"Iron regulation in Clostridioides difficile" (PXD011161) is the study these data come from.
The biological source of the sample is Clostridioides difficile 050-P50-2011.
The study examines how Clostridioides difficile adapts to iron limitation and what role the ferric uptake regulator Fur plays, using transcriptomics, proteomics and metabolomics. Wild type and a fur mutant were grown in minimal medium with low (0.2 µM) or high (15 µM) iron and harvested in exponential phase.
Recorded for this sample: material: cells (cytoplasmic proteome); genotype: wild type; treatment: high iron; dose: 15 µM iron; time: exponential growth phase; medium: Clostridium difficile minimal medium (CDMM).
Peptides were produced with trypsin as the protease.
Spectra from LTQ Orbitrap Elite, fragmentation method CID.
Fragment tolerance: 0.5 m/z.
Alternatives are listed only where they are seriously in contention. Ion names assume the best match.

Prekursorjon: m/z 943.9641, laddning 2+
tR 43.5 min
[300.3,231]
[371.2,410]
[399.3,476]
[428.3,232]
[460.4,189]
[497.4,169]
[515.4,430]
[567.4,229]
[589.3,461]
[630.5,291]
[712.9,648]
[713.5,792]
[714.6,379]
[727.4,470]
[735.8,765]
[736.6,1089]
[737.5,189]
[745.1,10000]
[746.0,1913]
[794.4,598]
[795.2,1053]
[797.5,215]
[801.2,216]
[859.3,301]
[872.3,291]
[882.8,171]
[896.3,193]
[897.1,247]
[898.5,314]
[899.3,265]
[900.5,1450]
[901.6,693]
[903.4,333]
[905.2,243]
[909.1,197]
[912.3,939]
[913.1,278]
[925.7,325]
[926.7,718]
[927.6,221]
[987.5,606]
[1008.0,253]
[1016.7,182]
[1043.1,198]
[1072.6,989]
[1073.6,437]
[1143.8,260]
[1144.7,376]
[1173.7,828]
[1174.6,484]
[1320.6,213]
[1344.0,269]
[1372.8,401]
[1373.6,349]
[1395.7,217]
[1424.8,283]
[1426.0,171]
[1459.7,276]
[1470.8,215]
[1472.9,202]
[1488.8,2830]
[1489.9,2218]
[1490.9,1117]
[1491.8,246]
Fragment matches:
y15++ 745.1
y15+ 1488.8
y15+ M+1 1489.9
y9+ 900.5
y11+ 1072.6
y12+ 1173.7
y9+ M+1 901.6
b10+ 987.5
y16++ 794.4
y12+ M+1 1174.6
b4+ 399.3
y7-NH3+ 727.4
y11+ M+1 1073.6
y5+ 515.4
a4+ 371.2
b14+ 1372.8
y6+ 630.5
b15+ 1459.7
y4+ 428.3
b3+ 300.3
b6+ 567.4
b8-H2O+ 797.5
y15-H2O+ 1470.8
y13+ 1320.6
Sequence: IGEVPAM[Oxidation]TGDGVNDSPALK 0.99
Formula: C79H131N21O30S
Theoretical neutral mass: 1885.9091 Da
Share of listed intensity explained: 60%
Bonds covered: 9 of 18
Precursor neutral mass: 1885.914 Da
Stretches of unproven order: I1-E3, P5-A6, G9-D10, G11-N13, P16-K19